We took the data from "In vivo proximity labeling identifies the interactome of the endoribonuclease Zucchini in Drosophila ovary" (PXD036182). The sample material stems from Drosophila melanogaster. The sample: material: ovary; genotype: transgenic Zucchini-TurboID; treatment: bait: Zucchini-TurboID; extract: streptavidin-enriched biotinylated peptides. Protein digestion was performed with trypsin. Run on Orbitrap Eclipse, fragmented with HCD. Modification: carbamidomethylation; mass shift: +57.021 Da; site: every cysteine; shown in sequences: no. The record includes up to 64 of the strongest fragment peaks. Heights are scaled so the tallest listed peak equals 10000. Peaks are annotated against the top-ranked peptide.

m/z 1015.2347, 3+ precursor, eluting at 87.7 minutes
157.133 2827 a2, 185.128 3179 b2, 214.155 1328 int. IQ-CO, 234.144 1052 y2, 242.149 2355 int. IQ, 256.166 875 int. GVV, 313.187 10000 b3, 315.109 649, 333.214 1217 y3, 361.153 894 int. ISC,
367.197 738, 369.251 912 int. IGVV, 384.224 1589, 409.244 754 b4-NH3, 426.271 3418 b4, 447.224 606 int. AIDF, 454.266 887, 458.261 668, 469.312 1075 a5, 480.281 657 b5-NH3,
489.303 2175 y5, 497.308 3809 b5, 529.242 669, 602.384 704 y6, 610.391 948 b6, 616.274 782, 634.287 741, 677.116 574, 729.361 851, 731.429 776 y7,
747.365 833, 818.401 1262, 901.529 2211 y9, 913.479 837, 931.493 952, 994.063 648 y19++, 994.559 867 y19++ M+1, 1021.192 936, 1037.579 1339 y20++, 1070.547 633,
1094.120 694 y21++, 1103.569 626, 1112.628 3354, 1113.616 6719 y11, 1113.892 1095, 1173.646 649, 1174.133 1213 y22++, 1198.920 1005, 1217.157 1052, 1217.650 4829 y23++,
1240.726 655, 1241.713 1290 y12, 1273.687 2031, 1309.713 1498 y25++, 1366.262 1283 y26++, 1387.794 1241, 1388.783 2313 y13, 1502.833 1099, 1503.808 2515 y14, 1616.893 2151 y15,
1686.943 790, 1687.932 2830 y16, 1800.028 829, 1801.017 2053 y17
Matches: {"AIQLAISCLSSVLAIDFKPN(deam)GIEIGVVSK": "95%"}
PTMs: deamidation on N20
Calculated monoisotopic mass: 3042.6675 Da
Precursor error: +4.8 ppm
Intensity explained: 73%
Protein: Proteasome subunit alpha type-6 (Prosalpha1, Q9XZJ4)
Species: Drosophila melanogaster